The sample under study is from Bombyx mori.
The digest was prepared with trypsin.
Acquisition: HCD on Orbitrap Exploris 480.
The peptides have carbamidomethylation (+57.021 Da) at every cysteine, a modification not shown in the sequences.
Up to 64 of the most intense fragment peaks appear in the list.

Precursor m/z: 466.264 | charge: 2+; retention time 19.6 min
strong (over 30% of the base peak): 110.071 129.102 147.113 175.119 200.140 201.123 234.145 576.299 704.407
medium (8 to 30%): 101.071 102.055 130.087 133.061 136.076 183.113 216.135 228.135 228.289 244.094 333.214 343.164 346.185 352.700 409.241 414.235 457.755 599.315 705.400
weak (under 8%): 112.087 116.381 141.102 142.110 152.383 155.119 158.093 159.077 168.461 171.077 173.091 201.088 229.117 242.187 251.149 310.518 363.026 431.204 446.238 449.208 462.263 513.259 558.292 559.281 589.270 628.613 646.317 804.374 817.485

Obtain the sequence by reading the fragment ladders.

With m/z 466.264 and charge 2+, the precursor has a neutral mass of 930.513 Da.

y ions read from the C-terminal end; the starting point is water plus a proton (19.018):
y1 147.113: +128.095 = K
y2 234.145: +87.032 = S
y3 333.214: +99.069 = V
y4 462.263: +129.049 = E
y5 576.299: +114.036 = N
y7 817.485: +241.186 = tentatively K + L/I, order unknown
Whole peptide (MH+) minus the last y ion: 114.04 = N

b fragments, read from the N-terminus, starting with one proton (1.007):
b2 228.135: +227.128 = tentatively A + R, or L/I + N, or Q + V, order unknown
b 599.315: +371.180 = a stretch of undetermined residues
Final b -> MH+ less water: 314.20 = a stretch of undetermined residues

Joining the ladders at b 228.135 and y 817.485: 113.09 = L/I
Joining the ladders at b 228.135 and y 576.299: 128.09 = K

The match is NLKNEVSK (calculated mass 930.513 Da). The ladders do not distinguish L from I.

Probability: 99%
Ion assignments: 147.113 [y1], 234.145 [y2], 333.214 [y3], 462.263 [y4], 576.299 [y5], 352.700 [y6(2+)], 817.485 [y7], 409.241 [y7(2+)], 228.135 [b2], 599.315 [b5], 129.102 [y1-H2O], 130.087 [y1-NH3], 216.135 [y2-H2O], 558.292 [y5-H2O], 559.281 [y5-NH3], 200.140 [a2], 457.755 [p-NH3(2+)], 201.123 [int(EV-CO)], 229.117 [int(EV)], 242.187 [int(LK)], 244.094 [int(NE)], 343.164 [int(NEV)], 102.055 [immonium E]